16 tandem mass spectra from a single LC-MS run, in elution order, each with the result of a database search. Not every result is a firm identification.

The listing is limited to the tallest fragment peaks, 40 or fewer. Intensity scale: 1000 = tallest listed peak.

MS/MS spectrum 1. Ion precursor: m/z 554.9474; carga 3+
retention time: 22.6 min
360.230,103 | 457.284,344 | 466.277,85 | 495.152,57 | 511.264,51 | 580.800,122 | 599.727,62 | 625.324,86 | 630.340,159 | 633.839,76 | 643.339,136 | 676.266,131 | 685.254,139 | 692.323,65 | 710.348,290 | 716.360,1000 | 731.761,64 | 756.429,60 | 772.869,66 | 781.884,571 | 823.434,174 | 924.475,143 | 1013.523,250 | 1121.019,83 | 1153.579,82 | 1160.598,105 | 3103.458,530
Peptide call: VMGDVFTELKEHEK with an M+1 precursor (90%)
Assignments: 1013.523: y8; 1160.598: y9; 580.800: y9++; 630.340: y10++; 716.360: y12++; 781.884: y13++; 772.869: y13-H2O++

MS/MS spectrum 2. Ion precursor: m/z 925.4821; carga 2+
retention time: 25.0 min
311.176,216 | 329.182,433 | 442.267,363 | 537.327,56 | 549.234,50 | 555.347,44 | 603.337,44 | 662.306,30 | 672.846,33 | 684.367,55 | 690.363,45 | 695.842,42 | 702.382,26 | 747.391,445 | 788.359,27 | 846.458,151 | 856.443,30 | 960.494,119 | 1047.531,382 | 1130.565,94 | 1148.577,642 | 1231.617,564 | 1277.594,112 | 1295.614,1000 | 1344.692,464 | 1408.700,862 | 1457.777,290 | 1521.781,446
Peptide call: NTLLIM(+15.99)TSNVGSS(+27.99)VIEK (70%); alternatively NTLLIM(+15.99)TSNVGS(+27.99)SVIEK (15%)
Localization is not certain.
Assignments, taking the likeliest candidate: 603.337: y5; 690.363: y6; 747.391: y7; 846.458: y8; 960.494: y9; 1047.531: y10; 1148.577: y11; 1295.614: y12; 1408.700: y13; 1521.781: y14; 329.182: b3; 442.267: b4; 555.347: b5; 702.382: b6; 1130.565: y11-H2O; 1231.617: y12-CH4SO; 1277.594: y12-H2O; 1344.692: y13-CH4SO; 695.842: y13-H2O++; 1457.777: y14-CH4SO; 311.176: b3-H2O; 684.367: b6-H2O

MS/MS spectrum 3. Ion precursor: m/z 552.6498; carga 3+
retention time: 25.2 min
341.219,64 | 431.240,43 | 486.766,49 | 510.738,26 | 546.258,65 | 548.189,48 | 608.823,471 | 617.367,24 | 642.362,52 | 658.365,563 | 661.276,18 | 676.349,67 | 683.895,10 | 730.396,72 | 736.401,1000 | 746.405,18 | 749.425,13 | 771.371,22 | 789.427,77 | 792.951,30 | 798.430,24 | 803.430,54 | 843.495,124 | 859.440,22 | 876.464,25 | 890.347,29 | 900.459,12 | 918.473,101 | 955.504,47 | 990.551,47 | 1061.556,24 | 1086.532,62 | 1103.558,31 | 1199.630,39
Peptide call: AIK(+27.99)VIMLAQEEARR (90%)
Assignments: 859.440: y7; 486.766: y8++; 1103.558: y9; 608.823: y10++; 658.365: y11++; 736.401: y12++; 792.951: y13++; 341.219: b3; 771.371: y6-NH3; 955.504: y8-NH3; 1086.532: y9-NH3; 1199.630: y10-NH3

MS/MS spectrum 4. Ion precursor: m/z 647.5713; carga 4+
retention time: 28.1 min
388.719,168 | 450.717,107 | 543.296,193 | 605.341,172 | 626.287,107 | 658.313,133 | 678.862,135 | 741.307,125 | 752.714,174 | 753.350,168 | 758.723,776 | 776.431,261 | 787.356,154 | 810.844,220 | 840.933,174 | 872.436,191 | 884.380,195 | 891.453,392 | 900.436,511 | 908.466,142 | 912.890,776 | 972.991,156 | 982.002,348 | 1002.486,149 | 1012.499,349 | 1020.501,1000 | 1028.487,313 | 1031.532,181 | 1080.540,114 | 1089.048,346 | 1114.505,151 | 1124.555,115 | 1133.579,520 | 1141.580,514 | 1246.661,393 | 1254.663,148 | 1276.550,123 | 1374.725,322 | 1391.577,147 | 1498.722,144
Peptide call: AHPDVFNM(+57.02)MLQILEDGRLTDSK (15%); alternatively AHPDVFNMM(+57.02)LQILEDGRLTDSK (10%); alternatively AH(+57.02)PDVFNMMLQILEDGRLTDSK (10%); alternatively AHPD(+57.02)VFNMMLQILEDGRLTDSK (5%)
Localization is not certain.
Assignments, taking the likeliest candidate: 776.431: y7; 388.719: y7++; 891.453: y8; 1020.501: y9; 1133.579: y10; 1246.661: y11; 1374.725: y12; 1141.580: y19++; 1002.486: y9-H2O; 678.862: y12-H2O++

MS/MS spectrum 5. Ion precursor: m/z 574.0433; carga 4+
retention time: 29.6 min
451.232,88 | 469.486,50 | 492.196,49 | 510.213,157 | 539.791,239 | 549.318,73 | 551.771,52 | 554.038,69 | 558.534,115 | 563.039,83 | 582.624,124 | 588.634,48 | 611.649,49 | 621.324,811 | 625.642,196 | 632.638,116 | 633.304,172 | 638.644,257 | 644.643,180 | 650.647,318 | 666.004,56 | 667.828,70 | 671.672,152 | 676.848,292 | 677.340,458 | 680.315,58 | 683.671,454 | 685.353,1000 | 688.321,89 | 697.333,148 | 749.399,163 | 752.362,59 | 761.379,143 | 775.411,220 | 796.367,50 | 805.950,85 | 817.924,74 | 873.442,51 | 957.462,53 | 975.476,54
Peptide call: SLVTEELKQYFRPEFLNR and an aluminium ion in place of three protons (+23.958 Da), position not fixed by the fragments (40%)
Assignments: 549.318: y4; 775.411: y6; 539.791: y8++; 621.324: y9++; 685.353: y10++; 749.399: y11++; 805.950: y12++; 796.367: b7; 676.848: y10-NH3++

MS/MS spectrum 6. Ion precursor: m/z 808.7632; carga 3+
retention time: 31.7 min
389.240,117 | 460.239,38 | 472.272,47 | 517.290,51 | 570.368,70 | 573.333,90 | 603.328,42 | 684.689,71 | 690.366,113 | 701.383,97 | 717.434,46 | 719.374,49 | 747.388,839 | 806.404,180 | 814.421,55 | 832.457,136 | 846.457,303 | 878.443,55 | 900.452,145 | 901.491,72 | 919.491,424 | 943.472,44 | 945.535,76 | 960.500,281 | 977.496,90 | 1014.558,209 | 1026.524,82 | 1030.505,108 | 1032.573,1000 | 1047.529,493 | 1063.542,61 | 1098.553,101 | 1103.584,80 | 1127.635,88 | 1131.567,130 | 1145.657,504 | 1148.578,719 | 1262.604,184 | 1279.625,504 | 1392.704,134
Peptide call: TVDFKNTLLIMTSNVGSS(+27.99)VIEK (65%); alternatively TVDFKNTLLIMTSNVGS(+27.99)SVIEK (20%)
Localization is not certain.
Assignments, taking the likeliest candidate: 389.240: y3; 690.366: y6; 747.388: y7; 846.457: y8; 960.500: y9; 1047.529: y10; 1148.578: y11; 1279.625: y12; 1392.704: y13; 806.404: b7; 919.491: b8; 1032.573: b9; 1145.657: b10; 573.333: b10++; 943.472: y9-NH3; 1030.505: y10-NH3; 1262.604: y12-NH3; 1103.584: y20-H2O++; 1014.558: b9-H2O

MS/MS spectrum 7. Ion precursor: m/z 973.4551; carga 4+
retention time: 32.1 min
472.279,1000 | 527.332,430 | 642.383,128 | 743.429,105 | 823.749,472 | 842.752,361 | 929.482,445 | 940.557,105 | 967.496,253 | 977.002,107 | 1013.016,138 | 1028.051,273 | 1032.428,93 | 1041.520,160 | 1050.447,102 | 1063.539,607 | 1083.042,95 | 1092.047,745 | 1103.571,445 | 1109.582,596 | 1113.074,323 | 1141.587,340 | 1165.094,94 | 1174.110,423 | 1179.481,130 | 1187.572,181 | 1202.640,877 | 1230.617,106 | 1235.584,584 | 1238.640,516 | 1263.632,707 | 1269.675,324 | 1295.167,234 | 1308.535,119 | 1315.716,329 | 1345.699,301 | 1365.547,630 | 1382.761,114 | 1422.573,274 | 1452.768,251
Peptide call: EMSKAESETGEE(+57.02)GPM(+15.99)VTESDIQHIVSSWTGIPVEK (15%); alternatively EMSK(+57.02)AESETGEEGPM(+15.99)VTESDIQHIVSSWTGIPVEK (10%)
Localization is not certain.
Assignments, taking the likeliest candidate: 472.279: y4; 642.383: y6; 743.429: y7; 1103.571: y10; 1202.640: y11; 1315.716: y12; 1013.016: y18++; 1063.539: y19++; 1113.074: y20++; 823.749: y22+++; 1263.632: y23++; 842.752: y23+++; 1050.447: b10; 1179.481: b11; 1365.547: b12; 1422.573: b13; 1032.428: b10-H2O

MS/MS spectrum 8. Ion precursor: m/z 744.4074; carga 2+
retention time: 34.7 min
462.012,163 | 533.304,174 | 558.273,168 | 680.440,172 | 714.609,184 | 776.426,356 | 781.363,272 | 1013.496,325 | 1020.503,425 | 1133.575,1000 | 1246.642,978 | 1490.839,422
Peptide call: LQILEDGRLTDSK (85%)
Assignments: 776.426: y7; 1020.503: y9; 1133.575: y10; 1246.642: y11

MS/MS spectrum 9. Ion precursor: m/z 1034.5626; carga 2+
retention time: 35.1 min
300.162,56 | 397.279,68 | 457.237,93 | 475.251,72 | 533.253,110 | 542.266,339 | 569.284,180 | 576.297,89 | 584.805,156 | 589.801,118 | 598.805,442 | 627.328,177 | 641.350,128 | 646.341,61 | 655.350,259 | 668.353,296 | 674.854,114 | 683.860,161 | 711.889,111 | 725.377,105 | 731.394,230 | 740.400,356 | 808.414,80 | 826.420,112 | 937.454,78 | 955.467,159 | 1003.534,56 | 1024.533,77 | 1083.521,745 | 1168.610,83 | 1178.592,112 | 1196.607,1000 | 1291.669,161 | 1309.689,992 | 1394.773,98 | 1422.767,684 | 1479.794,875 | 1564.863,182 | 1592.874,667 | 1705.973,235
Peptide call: LGHNFVGTEQILLGLIGEGT (90%)
Assignments: 646.341: y7; 569.284: b5; 668.353: b6; 725.377: b7; 826.420: b8; 955.467: b9; 1083.521: b10; 542.266: b10++; 1196.607: b11; 598.805: b11++; 1309.689: b12; 655.350: b12++; 1422.767: b13; 711.889: b13++; 1479.794: b14; 740.400: b14++; 1592.874: b15; 1705.973: b16; 808.414: b8-H2O; 937.454: b9-H2O; 533.253: b10-H2O++; 1178.592: b11-H2O; 589.801: b11-H2O++; 1291.669: b12-H2O; 731.394: b14-H2O++; 1168.610: a11; 1394.773: a13; 397.279: int. ILLG

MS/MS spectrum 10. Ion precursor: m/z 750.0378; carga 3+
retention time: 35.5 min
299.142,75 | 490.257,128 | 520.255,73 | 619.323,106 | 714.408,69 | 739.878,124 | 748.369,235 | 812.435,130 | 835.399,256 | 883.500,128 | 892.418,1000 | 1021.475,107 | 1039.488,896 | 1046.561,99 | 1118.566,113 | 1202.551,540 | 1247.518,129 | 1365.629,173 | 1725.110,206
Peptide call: SELAK(+27.99)ALAAYYFGSEEAMIR (20%); alternatively (+27.99)-SELAKALAAYYFGSEEAMIR (10%); alternatively S(+27.99)ELAKALAAYYFGSEEAMIR (10%)
Localization is not certain.
Assignments, taking the likeliest candidate: 619.323: y5; 748.369: y6; 835.399: y7; 892.418: y8; 1039.488: y9; 520.255: y9++; 1202.551: y10; 1365.629: y11; 883.500: b9; 1046.561: b10; 1021.475: y9-H2O

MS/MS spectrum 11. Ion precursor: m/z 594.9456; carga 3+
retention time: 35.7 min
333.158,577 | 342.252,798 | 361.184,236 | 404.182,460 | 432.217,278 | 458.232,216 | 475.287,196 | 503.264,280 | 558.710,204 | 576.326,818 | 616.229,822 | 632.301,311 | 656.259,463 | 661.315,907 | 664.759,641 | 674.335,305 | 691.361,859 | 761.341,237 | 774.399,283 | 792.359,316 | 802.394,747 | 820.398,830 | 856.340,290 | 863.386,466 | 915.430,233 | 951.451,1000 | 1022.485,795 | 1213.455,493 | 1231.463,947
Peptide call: VGGFAAEEAMEDPIPIL and an aluminium ion in place of three protons (+23.958 Da), position not fixed by the fragments (90%)
Assignments: 820.398: y7; 951.451: y8; 1022.485: y9; 361.184: b4; 432.217: b5; 503.264: b6; 632.301: b7; 761.341: b8; 1231.463: b12; 802.394: y7-H2O; 1213.455: b12-H2O

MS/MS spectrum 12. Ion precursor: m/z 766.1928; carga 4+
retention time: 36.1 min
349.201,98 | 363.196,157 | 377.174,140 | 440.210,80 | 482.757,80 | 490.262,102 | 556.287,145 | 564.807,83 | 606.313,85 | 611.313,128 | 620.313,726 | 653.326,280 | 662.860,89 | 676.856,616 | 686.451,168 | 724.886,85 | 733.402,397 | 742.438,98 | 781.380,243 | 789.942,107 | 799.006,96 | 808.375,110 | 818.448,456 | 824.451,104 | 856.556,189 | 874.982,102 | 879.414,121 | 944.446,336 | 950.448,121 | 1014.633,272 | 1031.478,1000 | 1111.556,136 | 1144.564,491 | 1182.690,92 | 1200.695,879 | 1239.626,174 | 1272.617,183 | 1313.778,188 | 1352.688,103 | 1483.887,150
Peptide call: RLGHNFVGTEQILLGLIGEGTGIAAK(+57.02)VLK (35%)
Assignments: 686.451: y6; 856.556: y8; 1014.633: y10; 1200.695: y12; 1313.778: y13; 1483.887: y15; 742.438: y15++; 363.196: b6++; 824.451: b7; 1111.556: b10; 556.287: b10++; 1239.626: b11; 620.313: b11++; 1352.688: b12; 676.856: b12++; 733.402: b13++; 789.942: b14++; 818.448: b15++; 874.982: b16++; 1182.690: y12-H2O; 482.757: b9-H2O++; 611.313: b11-H2O++; 724.886: b13-NH3++

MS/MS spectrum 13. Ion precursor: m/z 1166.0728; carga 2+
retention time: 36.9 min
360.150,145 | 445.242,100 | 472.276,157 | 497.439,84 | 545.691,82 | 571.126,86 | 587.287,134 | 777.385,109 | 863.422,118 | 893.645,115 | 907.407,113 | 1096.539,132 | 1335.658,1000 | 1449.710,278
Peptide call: VYFPDFLNPAAATFWSN(+0.98)EIK (55%)
Assignments: 777.385: y6; 1096.539: y9; 1335.658: y12; 1449.710: y13; 907.407: y7-NH3; 587.287: int. PDFLN

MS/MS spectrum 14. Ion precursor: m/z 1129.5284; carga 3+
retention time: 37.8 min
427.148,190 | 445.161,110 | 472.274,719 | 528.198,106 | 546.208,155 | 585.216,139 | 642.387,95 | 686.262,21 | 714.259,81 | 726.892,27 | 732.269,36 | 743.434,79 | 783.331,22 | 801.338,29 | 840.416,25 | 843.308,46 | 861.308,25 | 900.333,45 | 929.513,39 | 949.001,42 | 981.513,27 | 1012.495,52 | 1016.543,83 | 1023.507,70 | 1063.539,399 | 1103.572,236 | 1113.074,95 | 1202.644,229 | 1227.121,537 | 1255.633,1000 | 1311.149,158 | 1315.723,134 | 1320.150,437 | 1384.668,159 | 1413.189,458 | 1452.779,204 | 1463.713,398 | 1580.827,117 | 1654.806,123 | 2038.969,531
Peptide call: (+27.99)-AESETGEEGPM(+15.99)VTESDIQHIVSSWTGIPVEK (85%); alternatively AES(+27.99)ETGEEGPM(+15.99)VTESDIQHIVSSWTGIPVEK (5%)
Localization is not certain.
Assignments, taking the likeliest candidate: 472.274: y4; 642.387: y6; 743.434: y7; 929.513: y8; 1016.543: y9; 1103.572: y10; 1202.644: y11; 1315.723: y12; 1452.779: y13; 726.892: y13++; 1580.827: y14; 1063.539: y19++; 1113.074: y20++; 445.161: b4; 546.208: b5; 732.269: b7; 861.308: b8; 427.148: b4-H2O; 528.198: b5-H2O; 585.216: b6-H2O; 714.259: b7-H2O; 843.308: b8-H2O; 900.333: b9-H2O

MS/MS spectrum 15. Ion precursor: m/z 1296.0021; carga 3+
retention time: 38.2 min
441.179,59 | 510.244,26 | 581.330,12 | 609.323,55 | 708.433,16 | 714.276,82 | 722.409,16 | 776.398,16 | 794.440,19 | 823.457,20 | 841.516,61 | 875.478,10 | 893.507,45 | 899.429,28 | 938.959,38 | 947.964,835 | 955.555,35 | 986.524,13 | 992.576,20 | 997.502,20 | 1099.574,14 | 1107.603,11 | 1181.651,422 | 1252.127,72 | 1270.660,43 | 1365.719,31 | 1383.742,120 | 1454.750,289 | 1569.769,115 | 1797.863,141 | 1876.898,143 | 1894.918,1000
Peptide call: GVQPLLDAVVDYLPSPVEVPPMN(+0.98)GTDPENPEITIIR (90%)
Assignments: 841.516: y7; 955.555: y8; 1181.651: y10; 1454.750: y13; 1569.769: y14; 1797.863: y16; 899.429: y16++; 1894.918: y17; 947.964: y17++; 997.502: y18++; 1252.127: y23++; 794.440: b8; 893.507: b9; 992.576: b10; 1107.603: b11; 1270.660: b12; 1383.742: b13; 1876.898: y17-H2O; 938.959: y17-H2O++; 441.179: int. PPMN(+0.98); 609.323: int. PSPVEV

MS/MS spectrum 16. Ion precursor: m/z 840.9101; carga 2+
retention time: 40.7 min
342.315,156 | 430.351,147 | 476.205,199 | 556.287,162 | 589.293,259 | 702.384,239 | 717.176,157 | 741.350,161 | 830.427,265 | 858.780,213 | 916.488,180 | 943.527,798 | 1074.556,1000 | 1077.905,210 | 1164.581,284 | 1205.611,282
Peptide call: DVFNMMLQILEDGR (99%)
Assignments: 589.293: y5; 702.384: y6; 830.427: y7; 943.527: y8; 1074.556: y9; 476.205: b4; 1205.611: b10

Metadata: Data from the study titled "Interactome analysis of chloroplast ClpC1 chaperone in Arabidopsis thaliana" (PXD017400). The biological source of the sample is Arabidopsis thaliana. Experimental condition: material: rosette leaf, StrepTactin affinity eluate. The digestion used trypsin. Instrument for these spectra: Q Exactive.